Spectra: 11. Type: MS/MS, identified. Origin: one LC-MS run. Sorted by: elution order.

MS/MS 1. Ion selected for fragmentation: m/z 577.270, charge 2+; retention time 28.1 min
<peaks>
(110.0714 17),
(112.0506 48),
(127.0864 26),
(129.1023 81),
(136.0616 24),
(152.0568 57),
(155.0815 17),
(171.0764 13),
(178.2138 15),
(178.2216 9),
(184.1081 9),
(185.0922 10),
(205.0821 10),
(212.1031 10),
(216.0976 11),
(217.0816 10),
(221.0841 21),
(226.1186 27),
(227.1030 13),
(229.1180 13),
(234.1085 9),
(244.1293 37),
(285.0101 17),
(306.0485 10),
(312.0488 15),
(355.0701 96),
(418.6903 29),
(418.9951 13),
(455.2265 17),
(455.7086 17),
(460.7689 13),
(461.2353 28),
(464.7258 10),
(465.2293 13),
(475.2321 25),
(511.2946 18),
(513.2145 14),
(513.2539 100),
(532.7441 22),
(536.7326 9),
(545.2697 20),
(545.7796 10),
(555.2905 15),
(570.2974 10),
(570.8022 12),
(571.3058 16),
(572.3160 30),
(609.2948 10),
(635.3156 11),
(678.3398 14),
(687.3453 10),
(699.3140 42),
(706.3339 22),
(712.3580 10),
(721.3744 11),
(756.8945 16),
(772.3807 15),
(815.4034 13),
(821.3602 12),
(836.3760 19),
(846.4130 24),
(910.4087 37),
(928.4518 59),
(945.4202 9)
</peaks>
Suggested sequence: KDPNPM[Oxidation]HIDA
Probability correct: 0.99
Formula: C48H76N14O17S
Calculated mass: 1152.5234 Da
Order taken from the database: K1-D2, P3-N4, P5-M6
Peaks accounted for:
110.07: immonium H
205.08: y2
226.12: b2-18
227.10: b2-17
244.13: b2
418.69: b7^2
455.23: b4
455.71: y8^2
475.23: b8^2
513.21: int(M[Oxidation]HID)
532.74: b9^2
545.27: precursor-64^2
635.32: y6-64
699.31: b6
706.33: int(PNPM[Oxidation]HI)
836.38: b7
846.41: y8-64
910.41: y8

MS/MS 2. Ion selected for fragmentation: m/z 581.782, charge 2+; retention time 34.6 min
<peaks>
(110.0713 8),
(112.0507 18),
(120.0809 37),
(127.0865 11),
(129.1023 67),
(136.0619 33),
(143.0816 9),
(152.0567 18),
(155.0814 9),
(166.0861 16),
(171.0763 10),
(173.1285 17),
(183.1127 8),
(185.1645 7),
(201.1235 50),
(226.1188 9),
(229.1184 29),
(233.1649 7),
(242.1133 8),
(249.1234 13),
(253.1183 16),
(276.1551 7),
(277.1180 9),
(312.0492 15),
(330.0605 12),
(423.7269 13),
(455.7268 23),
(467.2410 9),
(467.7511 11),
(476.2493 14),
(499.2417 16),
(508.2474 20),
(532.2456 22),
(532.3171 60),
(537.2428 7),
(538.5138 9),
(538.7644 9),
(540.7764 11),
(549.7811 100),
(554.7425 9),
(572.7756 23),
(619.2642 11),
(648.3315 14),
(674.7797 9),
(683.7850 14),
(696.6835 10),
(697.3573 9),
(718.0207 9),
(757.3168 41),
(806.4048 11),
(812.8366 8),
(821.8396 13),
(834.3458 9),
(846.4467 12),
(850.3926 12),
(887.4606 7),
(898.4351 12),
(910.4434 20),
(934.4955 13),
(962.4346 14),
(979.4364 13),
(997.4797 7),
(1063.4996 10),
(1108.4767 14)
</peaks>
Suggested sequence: VTKRM[Oxidation]YDSF
Probability correct: 0.99
Formula: C51H79N13O16S
Calculated mass: 1161.5488 Da
Order taken from the database: R4-D7
Peaks accounted for:
120.08: immonium F
166.09: y1
173.13: a2
183.11: b2-18
201.12: b2
253.12: y2
455.73: b7^2
499.24: b8^2
532.25: y8^2
549.78: precursor-64^2
572.78: precursor-18^2
834.35: y6
846.45: b7-64
910.44: b7
962.43: y7
997.48: b8
Another precursor seems to contribute: VEFEEEESDKRESE [z=3] - b2 229.12, y5 648.33, y7 850.39, y8 979.44, y9 1108.48

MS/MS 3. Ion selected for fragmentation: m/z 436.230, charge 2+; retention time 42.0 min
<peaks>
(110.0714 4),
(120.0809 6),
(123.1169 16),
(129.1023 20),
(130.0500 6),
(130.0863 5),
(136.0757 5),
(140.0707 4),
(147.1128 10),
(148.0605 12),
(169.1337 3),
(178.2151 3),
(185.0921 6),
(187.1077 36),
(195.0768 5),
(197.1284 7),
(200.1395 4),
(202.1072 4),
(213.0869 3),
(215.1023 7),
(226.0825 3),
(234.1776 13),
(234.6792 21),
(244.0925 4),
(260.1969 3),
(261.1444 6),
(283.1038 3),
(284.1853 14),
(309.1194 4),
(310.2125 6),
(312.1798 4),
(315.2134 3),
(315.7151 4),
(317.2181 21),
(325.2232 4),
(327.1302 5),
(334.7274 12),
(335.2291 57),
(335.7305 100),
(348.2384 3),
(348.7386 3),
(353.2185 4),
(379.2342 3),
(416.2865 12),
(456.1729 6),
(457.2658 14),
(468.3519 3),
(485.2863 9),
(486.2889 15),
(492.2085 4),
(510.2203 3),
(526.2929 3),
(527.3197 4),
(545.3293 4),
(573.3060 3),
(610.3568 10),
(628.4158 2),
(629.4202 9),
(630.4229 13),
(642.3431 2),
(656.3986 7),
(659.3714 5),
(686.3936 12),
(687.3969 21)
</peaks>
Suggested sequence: [Gln->pyro-Glu]-QTNEVGLK
Probability correct: 0.99
Formula: C37H62N10O14
Calculated mass: 870.4447 Da
Order taken from the database: Q1-T2
Peaks accounted for:
129.10: y1-18
130.09: y1-17
147.11: y1
185.09: a2
195.08: b2-18
213.09: b2
260.20: y2
309.12: b3-18
317.22: y3
327.13: b3
416.29: y4
456.17: b4
527.32: y5-18
545.33: y5
642.34: y6-17
659.37: y6

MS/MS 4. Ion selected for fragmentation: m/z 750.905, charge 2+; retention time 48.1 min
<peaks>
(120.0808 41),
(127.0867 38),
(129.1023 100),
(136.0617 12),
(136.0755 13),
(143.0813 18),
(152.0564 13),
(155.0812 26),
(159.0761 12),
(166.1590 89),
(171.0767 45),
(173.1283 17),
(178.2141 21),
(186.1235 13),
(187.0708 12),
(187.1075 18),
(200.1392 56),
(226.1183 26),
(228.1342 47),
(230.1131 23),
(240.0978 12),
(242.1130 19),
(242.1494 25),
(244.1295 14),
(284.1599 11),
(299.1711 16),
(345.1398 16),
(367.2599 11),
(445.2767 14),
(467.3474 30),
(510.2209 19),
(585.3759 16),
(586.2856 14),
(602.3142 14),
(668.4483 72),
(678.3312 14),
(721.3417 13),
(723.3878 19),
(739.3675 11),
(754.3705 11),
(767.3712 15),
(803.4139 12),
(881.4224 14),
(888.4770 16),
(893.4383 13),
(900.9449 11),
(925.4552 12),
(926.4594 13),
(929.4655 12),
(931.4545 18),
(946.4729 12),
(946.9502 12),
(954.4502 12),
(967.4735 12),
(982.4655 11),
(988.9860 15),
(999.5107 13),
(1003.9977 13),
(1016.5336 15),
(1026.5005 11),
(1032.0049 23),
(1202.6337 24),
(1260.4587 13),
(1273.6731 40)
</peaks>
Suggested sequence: NIASVQTNEVGLKQ
Probability correct: 0.90
Formula: C63H109N19O23
Calculated mass: 1499.7944 Da
Order taken from the database: N1-I2, S4-V5, T7-V10, G11-Q14
Peaks accounted for:
200.14: a2
228.13: b2
299.17: b3
445.28: y4
888.48: y8
999.51: y9-17
1016.53: y9
1202.63: y11
1273.67: y12

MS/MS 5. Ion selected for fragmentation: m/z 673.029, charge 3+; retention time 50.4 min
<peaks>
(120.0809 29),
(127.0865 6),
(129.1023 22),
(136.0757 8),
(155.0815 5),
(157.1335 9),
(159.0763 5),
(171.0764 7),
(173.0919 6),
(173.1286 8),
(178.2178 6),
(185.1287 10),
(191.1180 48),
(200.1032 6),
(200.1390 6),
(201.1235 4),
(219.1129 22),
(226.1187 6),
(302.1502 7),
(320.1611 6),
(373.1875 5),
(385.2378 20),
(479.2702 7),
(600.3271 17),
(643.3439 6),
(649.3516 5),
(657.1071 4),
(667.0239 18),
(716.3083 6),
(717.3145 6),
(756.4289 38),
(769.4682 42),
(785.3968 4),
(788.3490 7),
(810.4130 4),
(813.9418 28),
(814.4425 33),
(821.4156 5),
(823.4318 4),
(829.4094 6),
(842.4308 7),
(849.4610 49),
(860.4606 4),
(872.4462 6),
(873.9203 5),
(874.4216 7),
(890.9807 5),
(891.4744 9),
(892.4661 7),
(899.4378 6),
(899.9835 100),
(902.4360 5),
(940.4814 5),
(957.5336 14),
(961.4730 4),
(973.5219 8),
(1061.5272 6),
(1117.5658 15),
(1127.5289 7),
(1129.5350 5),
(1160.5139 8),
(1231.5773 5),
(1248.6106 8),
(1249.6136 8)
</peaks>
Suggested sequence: AFTADGERLVGMPAKRQAV
Probability correct: 0.99
Formula: C87H145N27O26S
Calculated mass: 2016.0575 Da
Order taken from the database: G6-L9, P13-V19
Peaks accounted for:
120.08: immonium F
155.08: int(TA-18)
173.09: int(TA)
191.12: a2
200.10: int(QA)
200.14: int(AK)
219.11: b2
302.15: b3-18
320.16: b3
373.19: b4-18
385.24: y7^2
479.27: y9^2
600.33: y17^3
649.35: y18^3
667.02: precursor-18^3
756.43: y14^2
769.47: y7
813.94: y15^2
814.44: y15^2 iso1
842.43: b16-17^2
849.46: y16^2
890.98: y17-18^2
891.47: y17-17^2
899.98: y17^2
957.53: y9
961.47: b9
973.52: y18^2
1117.57: b11
1231.58: b12-17
1248.61: b12
1249.61: b12 iso1

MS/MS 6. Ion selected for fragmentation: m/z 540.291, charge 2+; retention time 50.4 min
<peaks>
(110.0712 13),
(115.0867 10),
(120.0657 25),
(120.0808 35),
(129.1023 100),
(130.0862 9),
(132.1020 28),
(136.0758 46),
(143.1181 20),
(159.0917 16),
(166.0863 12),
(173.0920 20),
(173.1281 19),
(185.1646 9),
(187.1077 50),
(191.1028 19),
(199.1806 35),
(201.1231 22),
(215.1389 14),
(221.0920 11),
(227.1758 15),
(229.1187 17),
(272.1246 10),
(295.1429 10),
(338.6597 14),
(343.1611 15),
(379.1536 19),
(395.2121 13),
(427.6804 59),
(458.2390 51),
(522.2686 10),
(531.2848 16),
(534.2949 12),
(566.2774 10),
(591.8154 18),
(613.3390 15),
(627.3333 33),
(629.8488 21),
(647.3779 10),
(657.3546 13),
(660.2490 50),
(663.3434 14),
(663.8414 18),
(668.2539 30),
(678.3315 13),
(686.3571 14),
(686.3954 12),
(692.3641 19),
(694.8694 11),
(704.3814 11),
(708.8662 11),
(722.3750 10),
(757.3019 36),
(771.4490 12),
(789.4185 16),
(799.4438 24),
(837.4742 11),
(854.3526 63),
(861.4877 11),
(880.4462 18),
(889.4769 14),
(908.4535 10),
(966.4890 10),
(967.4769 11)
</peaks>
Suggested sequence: LDNLKGTFAT
Probability correct: 0.90
Formula: C48H78N12O16
Calculated mass: 1078.5659 Da
Order taken from the database: L4-F8
Peaks accounted for:
120.07: y1
120.08: immonium F
173.09: y2-18
191.10: y2
201.12: a2
229.12: b2
343.16: b3
531.28: precursor-18^2
861.49: a8
889.48: b8
966.49: y9

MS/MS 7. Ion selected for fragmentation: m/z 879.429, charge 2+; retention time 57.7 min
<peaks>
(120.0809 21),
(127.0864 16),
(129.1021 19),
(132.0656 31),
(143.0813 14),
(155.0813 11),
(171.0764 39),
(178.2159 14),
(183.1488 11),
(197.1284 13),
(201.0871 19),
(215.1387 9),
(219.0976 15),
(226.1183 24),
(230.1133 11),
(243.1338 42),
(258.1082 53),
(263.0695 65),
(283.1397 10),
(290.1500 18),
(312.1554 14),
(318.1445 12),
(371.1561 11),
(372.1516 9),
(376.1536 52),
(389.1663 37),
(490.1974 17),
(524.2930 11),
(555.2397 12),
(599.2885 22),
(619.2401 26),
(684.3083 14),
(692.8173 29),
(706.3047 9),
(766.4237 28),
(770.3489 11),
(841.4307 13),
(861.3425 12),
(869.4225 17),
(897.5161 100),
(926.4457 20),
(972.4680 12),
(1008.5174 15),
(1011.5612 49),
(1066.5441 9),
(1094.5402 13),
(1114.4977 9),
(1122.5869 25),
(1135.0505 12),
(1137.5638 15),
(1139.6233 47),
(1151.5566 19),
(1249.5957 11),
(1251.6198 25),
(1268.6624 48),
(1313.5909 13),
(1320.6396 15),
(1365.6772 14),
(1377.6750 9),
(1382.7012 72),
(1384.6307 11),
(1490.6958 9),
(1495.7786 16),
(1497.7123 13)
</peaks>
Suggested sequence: M[Oxidation]DLNEQNPRAQALEI
Probability correct: 0.99
Formula: C72H120N22O27S
Calculated mass: 1756.8414 Da
Order taken from the database: M1-D2, P8-R9, A10-Q11, E14-I15
Peaks accounted for:
230.11: int(EQ-28)
243.13: y2-18
258.11: int(EQ)
263.07: b2
312.16: b3-64
372.15: int(NEQ)
376.15: b3
490.20: b4
524.29: int(PRAQA)
555.24: b5-64
619.24: b5
684.31: b12-17^2
692.82: b12^2
861.34: b7
897.52: y8
1011.56: y9
1114.50: b9
1122.59: y10-17
1139.62: y10
1249.60: b11-64
1268.66: y11
1313.59: b11
1365.68: y12-17
1382.70: y12
1384.63: b12
1495.78: y13
1497.71: b13

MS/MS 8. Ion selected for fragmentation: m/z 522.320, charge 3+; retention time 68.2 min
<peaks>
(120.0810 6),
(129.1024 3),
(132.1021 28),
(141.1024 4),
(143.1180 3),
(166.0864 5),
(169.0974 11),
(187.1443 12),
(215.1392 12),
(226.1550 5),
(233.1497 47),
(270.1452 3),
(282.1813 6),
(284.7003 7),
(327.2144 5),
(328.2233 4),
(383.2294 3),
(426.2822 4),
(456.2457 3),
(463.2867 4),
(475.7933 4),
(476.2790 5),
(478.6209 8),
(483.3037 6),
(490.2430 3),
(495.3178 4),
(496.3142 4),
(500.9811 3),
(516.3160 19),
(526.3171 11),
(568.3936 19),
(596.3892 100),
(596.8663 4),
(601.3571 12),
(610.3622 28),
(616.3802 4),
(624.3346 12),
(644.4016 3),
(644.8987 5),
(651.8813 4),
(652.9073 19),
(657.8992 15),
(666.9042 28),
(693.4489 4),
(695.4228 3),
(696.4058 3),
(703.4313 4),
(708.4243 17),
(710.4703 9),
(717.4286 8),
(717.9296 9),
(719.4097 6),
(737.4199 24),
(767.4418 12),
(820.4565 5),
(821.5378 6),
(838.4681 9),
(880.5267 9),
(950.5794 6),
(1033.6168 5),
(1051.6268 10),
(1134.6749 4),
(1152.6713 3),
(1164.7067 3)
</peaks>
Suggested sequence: GLRVGIPKETPALTI
Probability correct: 0.99
Formula: C71H125N19O20
Calculated mass: 1563.9348 Da
Order taken from the database: G1-R3, P7-K8, P11-A12
Peaks accounted for:
132.10: y1
141.10: int(PA-28)
143.12: a2
169.10: int(PA)
215.14: y2-18
226.16: int(PK)
233.15: y2
270.15: int(TPA)
282.18: int(PAL)
327.21: b3
328.22: y3-18
383.23: int(TPAL)
426.28: b4
456.25: int(PKET)
475.79: b9^2
476.28: y9-18^2
483.30: b5
496.31: y5-18
516.32: precursor-18^3
526.32: b10^2
568.39: a6
596.39: b6
601.36: b12-18^2
610.36: b12^2
624.33: int(PKETPA)
657.90: b13-18^2
666.90: b13^2
708.42: b14-18^2
717.43: b14^2
717.93: b14^2 iso1
821.54: b8
950.58: b9
1033.62: b10-18
1051.63: b10

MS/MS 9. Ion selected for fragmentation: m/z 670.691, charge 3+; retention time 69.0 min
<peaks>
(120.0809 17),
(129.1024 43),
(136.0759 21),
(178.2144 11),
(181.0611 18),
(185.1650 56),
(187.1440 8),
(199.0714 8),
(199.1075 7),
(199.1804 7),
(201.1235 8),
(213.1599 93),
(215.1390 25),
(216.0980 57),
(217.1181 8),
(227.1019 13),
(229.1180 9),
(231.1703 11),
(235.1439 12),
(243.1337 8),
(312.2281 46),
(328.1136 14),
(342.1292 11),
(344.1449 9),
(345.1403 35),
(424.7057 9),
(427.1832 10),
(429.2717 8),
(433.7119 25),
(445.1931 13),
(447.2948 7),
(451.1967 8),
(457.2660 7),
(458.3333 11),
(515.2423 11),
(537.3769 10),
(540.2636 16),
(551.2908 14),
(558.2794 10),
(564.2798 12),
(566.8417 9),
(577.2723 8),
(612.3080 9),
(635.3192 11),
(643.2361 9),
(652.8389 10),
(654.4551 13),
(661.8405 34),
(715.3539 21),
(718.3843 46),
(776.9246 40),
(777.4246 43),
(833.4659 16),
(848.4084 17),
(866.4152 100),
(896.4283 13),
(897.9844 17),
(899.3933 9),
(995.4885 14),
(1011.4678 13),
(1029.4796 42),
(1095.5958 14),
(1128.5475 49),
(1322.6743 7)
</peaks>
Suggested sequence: SQELPEDWDKQPVKVLV
Probability correct: 0.90
Formula: C91H144N22O29
Calculated mass: 2009.0470 Da
Order taken from the database: S1-Q2, P5-Q11, P12-V13, K14-V15, L16-V17
Peaks accounted for:
199.07: b2-17
213.16: y2-18
216.10: b2
231.17: y2
312.23: y3-18
328.11: b3-17
345.14: b3
447.29: y8-17^2
458.33: y4
654.46: y6
776.92: y13^2
777.42: y13^2 iso1
833.47: y14^2
897.98: y15^2

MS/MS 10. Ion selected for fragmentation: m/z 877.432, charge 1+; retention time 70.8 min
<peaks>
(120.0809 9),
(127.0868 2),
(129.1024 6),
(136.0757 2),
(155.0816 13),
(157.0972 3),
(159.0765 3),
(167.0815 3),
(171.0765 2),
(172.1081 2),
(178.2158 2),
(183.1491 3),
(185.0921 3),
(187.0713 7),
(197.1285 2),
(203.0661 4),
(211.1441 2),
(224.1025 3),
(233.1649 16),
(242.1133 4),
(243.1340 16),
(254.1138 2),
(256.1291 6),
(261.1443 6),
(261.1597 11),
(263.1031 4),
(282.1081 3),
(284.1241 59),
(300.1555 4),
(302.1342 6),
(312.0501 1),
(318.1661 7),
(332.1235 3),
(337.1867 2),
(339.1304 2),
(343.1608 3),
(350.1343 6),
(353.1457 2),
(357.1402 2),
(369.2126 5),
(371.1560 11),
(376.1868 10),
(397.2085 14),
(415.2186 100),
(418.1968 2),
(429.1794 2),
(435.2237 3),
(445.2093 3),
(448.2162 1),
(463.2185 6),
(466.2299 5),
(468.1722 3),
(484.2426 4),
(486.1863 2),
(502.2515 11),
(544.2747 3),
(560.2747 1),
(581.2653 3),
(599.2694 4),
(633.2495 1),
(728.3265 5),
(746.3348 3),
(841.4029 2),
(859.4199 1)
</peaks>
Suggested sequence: LFDSPGEL
Probability correct: 0.99
Formula: C40H60N8O14
Calculated mass: 876.4229 Da
Order taken from the database: L1-F2
Peaks accounted for:
120.08: immonium F
127.09: int(PG-28)
155.08: int(PG)
157.10: int(SP-28)
159.08: int(GE-28)
167.08: int(SP-18)
185.09: int(SP)
187.07: int(GE)
203.07: int(DS)
224.10: int(SPG-18)
233.16: a2
242.11: int(SPG)
243.13: y2-18
261.14: y2
261.16: b2
263.10: int(FD)
284.12: int(PGE)
300.16: y3-18
318.17: y3
332.12: int(FDS-18)
350.13: int(FDS)
357.14: int(DSPG)
371.16: int(SPGE)
376.19: b3
397.21: y4-18
415.22: y4
435.22: a4
445.21: b4-18
463.22: b4
484.24: y5-18
502.25: y5
560.27: b5
599.27: y6-18
728.33: b7-18
746.33: b7
859.42: precursor-18

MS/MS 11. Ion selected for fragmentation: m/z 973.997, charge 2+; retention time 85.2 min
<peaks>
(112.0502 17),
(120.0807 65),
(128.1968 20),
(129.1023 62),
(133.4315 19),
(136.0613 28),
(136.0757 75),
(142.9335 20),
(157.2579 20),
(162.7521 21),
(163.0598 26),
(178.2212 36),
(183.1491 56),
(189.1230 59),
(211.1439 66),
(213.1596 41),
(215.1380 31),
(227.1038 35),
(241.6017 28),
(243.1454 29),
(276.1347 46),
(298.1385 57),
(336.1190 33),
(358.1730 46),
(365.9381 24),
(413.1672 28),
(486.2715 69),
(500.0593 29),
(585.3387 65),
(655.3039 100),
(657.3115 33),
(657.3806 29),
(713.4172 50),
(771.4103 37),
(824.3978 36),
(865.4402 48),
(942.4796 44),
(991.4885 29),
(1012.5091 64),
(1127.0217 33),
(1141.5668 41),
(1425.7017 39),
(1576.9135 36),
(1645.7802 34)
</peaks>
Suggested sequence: NKDPEAPIFQVADYGIVA
Probability correct: 0.90
Formula: C89H135N21O28
Calculated mass: 1945.9785 Da
Order taken from the database: N1-K2, P4-A6, P7-I8, Q10-D13, Y14-G15, V17-A18
Peaks accounted for:
120.08: immonium F
136.08: immonium Y
189.12: y2
243.15: b2
298.14: int(PEA)
336.12: int(DYG)
358.17: b3
413.17: int(DPEA)
486.27: int(PIFQ)
585.34: int(PIFQV)
655.30: b6
865.44: b8
1012.51: b9
1425.70: b13
1645.78: b15

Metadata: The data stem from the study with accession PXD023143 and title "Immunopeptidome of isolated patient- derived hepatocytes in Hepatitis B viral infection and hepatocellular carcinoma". The specimen is from Homo sapiens. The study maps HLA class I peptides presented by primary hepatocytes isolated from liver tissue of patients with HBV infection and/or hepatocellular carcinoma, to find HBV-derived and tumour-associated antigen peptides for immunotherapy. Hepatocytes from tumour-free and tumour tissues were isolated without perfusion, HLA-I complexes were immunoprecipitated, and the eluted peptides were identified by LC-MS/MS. The sample: extract: HLA-I bound peptides (immunoprecipitation). No enzymatic digestion preceded the measurement of these peptides. Tandem mass spectra were obtained on Orbitrap Fusion Lumos by means of HCD fragmentation.